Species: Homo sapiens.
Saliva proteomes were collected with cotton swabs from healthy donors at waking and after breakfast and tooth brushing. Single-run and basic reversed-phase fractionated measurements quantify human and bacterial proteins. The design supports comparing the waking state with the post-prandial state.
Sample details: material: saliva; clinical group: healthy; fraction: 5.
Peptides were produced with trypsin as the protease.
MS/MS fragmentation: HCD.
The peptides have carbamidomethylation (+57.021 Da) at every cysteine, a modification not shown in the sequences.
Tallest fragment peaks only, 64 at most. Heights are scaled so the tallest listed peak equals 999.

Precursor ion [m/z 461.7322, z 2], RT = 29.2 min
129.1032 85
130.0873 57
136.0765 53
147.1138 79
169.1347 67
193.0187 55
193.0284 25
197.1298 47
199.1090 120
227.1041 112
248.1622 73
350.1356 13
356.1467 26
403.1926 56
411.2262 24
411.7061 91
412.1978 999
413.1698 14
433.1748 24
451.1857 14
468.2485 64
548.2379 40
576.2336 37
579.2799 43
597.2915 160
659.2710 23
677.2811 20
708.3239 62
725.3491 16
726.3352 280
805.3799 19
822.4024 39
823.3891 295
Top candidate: VPEQ(+0.98)GYTK
Confidence: 99%
Close rivals: none close
Chemical formula: C41H63N9O15; Explained intensity: 90%; Species: Homo sapiens; Order taken from the database: none
Matched peaks: 147.1138 (y1), 248.1622 (y2), 411.2262 (y3), 468.2485 (y4), 597.2915 (y5), 726.3352 (y6), 823.3891 (y7), 412.1978 (y7^2+), 197.1298 (b2), 129.1032 (y1-H2O), 130.0873 (y1-NH3), 579.2799 (y5-H2O), 708.3239 (y6-H2O), 805.3799 (y7-H2O), 403.1926 (y7-H2O^2+), 169.1347 (a2), 199.1090 (internal PE-CO), 227.1041 (internal PE), 350.1356 (internal Q(+0.98)GY), 356.1467 (internal PEQ(+0.98)), 413.1698 (internal PEQ(+0.98)G), 451.1857 (internal Q(+0.98)GYT), 576.2336 (internal PEQ(+0.98)GY), 677.2811 (internal PEQ(+0.98)GYT), 136.0765 (immonium Y)